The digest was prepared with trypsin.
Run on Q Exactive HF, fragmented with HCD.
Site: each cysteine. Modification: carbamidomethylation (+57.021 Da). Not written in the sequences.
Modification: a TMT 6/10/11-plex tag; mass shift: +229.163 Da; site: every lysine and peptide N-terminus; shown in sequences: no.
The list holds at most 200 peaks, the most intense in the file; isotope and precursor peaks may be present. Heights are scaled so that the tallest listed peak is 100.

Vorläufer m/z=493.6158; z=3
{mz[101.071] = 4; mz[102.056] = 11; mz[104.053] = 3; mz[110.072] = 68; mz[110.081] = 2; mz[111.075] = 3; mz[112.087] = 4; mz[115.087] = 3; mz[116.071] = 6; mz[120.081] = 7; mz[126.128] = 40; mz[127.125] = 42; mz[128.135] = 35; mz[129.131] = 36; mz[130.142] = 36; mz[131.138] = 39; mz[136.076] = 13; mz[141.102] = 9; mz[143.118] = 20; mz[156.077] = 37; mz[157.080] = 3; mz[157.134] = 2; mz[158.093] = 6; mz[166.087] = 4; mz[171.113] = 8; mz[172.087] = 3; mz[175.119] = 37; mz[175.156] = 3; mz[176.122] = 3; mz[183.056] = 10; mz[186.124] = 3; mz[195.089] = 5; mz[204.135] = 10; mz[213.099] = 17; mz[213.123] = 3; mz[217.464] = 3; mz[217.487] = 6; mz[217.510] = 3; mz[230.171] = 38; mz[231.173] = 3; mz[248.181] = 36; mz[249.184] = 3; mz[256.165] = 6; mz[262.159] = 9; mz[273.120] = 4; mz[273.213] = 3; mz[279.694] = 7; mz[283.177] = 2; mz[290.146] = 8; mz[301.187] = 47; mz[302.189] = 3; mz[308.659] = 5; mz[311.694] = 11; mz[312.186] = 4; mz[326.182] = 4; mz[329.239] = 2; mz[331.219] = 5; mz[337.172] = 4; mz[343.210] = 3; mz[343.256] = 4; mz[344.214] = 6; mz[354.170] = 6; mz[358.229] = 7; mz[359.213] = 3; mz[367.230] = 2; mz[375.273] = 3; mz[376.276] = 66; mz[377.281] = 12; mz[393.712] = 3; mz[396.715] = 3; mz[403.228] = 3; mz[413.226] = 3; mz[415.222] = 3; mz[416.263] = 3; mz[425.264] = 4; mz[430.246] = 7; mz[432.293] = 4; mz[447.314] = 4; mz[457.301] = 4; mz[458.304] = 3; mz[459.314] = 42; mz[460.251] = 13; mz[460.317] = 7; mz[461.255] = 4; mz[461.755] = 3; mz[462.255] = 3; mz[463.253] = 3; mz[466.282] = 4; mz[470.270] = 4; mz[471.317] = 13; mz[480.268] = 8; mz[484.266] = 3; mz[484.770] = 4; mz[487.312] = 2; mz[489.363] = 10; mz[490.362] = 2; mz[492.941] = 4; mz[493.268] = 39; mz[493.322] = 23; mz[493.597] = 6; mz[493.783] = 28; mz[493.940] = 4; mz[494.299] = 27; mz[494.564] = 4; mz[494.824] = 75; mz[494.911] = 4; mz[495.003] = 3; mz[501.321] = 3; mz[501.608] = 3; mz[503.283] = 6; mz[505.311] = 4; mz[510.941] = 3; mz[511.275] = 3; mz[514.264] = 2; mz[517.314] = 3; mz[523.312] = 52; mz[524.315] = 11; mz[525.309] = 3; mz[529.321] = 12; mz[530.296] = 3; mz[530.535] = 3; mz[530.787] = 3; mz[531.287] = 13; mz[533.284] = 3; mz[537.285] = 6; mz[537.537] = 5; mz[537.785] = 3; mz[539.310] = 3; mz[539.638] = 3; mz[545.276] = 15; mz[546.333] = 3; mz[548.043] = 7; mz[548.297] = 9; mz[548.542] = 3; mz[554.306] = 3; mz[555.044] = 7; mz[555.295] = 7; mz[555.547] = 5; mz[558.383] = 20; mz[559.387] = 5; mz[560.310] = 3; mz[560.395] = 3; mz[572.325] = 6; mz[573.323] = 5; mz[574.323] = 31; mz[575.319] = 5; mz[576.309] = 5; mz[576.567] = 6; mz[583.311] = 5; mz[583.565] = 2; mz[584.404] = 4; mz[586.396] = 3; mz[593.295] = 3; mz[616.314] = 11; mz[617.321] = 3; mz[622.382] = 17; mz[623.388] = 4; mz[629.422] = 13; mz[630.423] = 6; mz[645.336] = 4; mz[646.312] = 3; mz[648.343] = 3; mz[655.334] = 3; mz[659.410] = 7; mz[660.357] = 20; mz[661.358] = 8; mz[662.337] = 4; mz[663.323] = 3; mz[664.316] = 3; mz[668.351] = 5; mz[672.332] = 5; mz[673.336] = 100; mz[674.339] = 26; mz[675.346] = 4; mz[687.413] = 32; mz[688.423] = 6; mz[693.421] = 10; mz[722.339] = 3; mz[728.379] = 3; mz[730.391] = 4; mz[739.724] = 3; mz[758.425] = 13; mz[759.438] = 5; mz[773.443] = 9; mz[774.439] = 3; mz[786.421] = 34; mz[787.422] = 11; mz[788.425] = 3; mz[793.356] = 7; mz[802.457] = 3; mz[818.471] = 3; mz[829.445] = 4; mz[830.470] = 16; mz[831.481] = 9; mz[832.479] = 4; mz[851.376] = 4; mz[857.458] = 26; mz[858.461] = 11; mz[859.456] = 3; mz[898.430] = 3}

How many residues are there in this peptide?
10 residues.

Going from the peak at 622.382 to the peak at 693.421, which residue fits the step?
A gap of 71.039 fits alanine (A), residue mass 71.037.

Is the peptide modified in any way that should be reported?
Yes. What should be reported: oxidation on M9.

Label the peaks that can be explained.
376.276 [y1], 523.312 [y2], 262.159 [y2^2+], 622.382 [y3], 311.694 [y3^2+], 693.421 [y4], 359.213 [b1], 545.276 [b3], 616.314 [b4], 673.336 [b5], 786.421 [b6], 857.458 [b7], 459.314 [y2-64], 558.383 [y3-64], 279.694 [y3-64^2+], 629.422 [y4-64], 331.219 [a1], 758.425 [a6], 102.056 [immonium E], 104.053 [immonium M], 230.171 [whole tag], 126.128 [reporter], 127.125 [reporter], 128.135 [reporter], 129.131 [reporter], 130.142 [reporter], 131.138 [reporter], 231.173 [whole tag isotope], 377.281 [y1 isotope], 460.317 [y2-64 isotope], 524.315 [y2 isotope], 559.387 [y3-64 isotope], 560.395 [y3-64 2nd isotope], 617.321 [b4 isotope], 623.388 [y3 isotope], 630.423 [y4-64 isotope], 674.339 [b5 isotope], 675.346 [b5 2nd isotope], 787.422 [b6 isotope], 788.425 [b6 2nd isotope], 858.461 [b7 isotope]

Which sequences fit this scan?
EGEAGIAVM[Oxidation]K (99%)

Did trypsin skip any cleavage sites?
No site was missed.